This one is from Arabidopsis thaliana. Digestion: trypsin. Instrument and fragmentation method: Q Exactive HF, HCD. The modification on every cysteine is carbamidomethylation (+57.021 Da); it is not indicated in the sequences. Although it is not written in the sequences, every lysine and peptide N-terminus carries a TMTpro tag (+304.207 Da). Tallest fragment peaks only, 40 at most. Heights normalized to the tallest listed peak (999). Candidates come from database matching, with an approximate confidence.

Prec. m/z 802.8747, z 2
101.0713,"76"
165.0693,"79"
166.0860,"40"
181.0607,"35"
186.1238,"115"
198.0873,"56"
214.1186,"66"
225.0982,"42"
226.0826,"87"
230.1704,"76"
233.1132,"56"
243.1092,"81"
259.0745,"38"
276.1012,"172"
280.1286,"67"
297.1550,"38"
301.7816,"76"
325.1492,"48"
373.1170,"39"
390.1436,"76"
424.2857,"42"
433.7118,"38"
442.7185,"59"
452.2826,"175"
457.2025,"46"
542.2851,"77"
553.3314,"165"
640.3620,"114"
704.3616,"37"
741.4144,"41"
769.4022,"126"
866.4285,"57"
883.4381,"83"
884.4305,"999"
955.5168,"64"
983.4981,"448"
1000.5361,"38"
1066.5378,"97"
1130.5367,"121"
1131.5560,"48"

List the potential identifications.
FTSEDVM[Oxidation]QNVD
Confidence: high, 99%

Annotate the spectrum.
[(884.4305, "b5+"), (983.4981, "b6+"), (452.2826, "b1+"), (276.1012, "internal-M[Oxidation]Q"), (553.3314, "b2+"), (769.4022, "b4+"), (1130.5367, "b7+"), (186.1238, "internal-NV-CO"), (640.3620, "b3+"), (1066.5378, "b7-CH4SO+"), (243.1092, "internal-QN"), (101.0713, "immonium Q"), (390.1436, "internal-M[Oxidation]QN"), (214.1186, "internal-NV"), (866.4285, "b5-H2O+"), (233.1132, "y2+"), (457.2025, "y4-H2O+"), (424.2857, "a1+"), (741.4144, "a4+")]